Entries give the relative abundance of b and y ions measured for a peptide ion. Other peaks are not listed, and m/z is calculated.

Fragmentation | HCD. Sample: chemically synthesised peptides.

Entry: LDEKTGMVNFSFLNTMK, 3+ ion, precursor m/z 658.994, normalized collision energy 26
147.113 13 y1
229.118 26 b2
358.161 4 b3
377.202 5 y6++
420.718 3 y7++
437.721 3 b8++
493.244 20 y4
494.252 14 y8++
494.742 30 b9++
551.273 3 y9++
568.276 23 b10++
600.808 4 y10++
606.328 49 y5
644.325 3 b6
753.396 77 y6
775.365 41 b7
809.410 12 y14++
840.428 100 y7
873.931 24 y15++
874.434 58 b8
931.445 27 y16++
987.497 47 y8
988.477 64 b9
1101.540 22 y9

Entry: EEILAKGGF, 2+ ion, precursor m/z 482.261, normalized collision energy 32
166.086 9 y1
223.108 2 y2
240.134 4 y5++
259.092 43 b2
280.129 3 y3
296.676 5 y6++
353.218 2 y7++
372.177 5 b3
408.224 59 y4
479.261 100 y5
592.345 75 y6
705.429 23 y7
834.472 1 y8

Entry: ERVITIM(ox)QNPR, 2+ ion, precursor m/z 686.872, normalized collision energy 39
175.119 100 y1
272.172 88 y2
286.151 92 b2
385.219 20 b3
386.215 24 y3
498.303 14 b4
514.273 39 y4
599.351 35 b5
622.351 18 y10++
661.309 8 y5
712.435 53 b6
774.393 12 y6
875.440 12 y7
988.524 16 y8
1087.593 8 y9
1101.572 8 b9